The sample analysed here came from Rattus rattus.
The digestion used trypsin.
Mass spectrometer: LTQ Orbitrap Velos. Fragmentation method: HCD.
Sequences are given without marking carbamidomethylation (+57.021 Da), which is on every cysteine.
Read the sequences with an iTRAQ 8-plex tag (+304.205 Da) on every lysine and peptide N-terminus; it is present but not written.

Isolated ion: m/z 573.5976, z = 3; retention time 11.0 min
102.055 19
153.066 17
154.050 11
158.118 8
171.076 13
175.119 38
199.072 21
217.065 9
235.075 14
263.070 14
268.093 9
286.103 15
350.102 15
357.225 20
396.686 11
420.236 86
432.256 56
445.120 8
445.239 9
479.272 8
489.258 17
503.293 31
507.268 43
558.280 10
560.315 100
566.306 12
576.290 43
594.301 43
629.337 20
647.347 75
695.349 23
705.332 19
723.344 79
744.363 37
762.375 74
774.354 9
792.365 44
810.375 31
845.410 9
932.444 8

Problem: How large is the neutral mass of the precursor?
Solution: The m/z less the proton mass (1.00728), all multiplied by 3, is 1717.771 Da.

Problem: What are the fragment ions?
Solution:
- 175.119: y1
- 432.256: y4
- 503.293: y5
- 560.315: y6
- 647.347: y7
- 762.375: y8
- 420.236: b1
- 507.268: b2
- 594.301: b3
- 723.344: b4
- 810.375: b5
- 357.225: y3-H2O
- 629.337: y7-H2O
- 744.363: y8-H2O
- 845.410: y9-CH4SO
- 932.444: y10-CH4SO
- 489.258: b2-H2O
- 576.290: b3-H2O
- 705.332: b4-H2O
- 792.365: b5-H2O
- 479.272: a2
- 566.306: a3
- 695.349: a4
- 217.065: int SM[Oxidation]-H2O
- 235.075: int SM[Oxidation]
- 263.070: int M[Oxidation]D
- 350.102: int SM[Oxidation]D
- 102.055: Imm-E

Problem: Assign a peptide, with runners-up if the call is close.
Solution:
1. DSSESM[Oxidation]DSGAGSIR (0.99)